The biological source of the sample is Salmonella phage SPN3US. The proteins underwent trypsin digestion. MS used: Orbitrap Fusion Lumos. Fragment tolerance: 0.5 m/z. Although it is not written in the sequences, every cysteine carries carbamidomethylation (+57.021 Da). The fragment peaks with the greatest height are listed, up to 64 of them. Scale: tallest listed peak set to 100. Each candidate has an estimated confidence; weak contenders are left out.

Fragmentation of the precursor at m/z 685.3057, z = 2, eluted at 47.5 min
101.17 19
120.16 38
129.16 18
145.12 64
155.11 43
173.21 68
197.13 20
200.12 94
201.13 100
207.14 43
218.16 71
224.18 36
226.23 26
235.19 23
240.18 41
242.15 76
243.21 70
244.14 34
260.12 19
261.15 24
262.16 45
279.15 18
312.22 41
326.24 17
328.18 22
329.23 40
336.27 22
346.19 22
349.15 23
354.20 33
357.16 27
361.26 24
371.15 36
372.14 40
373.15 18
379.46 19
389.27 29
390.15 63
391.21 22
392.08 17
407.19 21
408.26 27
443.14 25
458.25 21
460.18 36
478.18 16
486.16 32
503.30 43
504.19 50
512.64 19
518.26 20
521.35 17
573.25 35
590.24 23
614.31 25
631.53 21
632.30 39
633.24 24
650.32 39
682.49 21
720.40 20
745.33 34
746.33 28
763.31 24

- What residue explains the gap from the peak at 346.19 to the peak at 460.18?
  The gap comes to 113.99. The residue that fits is asparagine (N), residue mass 114.04.

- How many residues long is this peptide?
  Number of residues: 12.

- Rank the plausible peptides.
  ATSFNELM[Oxidation]NQQA
Estimated probability: 99%

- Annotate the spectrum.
  m/z 200.12: y2-H2O
m/z 242.15: b3-H2O
m/z 218.16: y2
m/z 173.21: b2
m/z 145.12: a2
m/z 155.11: b2-H2O
m/z 503.30: b5-H2O
m/z 650.32: b6
m/z 120.16: Imm-F
m/z 460.18: y4
m/z 389.27: b4-H2O
m/z 443.14: y4-NH3
m/z 763.31: b7
m/z 590.24: y5-NH3
m/z 346.19: y3
m/z 328.18: y3-H2O
m/z 407.19: b4
m/z 720.40: y6
m/z 260.12: b3
m/z 521.35: b5